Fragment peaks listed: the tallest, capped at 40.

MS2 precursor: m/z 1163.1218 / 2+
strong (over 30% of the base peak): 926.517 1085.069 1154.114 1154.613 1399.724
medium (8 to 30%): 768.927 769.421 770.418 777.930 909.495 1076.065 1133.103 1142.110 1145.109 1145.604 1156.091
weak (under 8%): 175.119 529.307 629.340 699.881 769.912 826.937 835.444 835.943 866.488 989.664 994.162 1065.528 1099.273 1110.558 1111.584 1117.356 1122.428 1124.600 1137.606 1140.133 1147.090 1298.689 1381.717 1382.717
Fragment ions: none
Candidates: unknown
Observed mass: 2324.229 Da

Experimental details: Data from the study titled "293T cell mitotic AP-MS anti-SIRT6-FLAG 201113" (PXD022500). Sample from Homo sapiens. Sample details: strain: HEK293T; material: cells; treatment: paclitaxel (mitotic arrest); time: mitosis; medium: DMEM with 10% fetal bovine serum; extract: anti-FLAG immunoprecipitation, in-gel digest. The sample was digested using trypsin. Tandem mass spectra were obtained on Q Exactive HF by means of HCD fragmentation.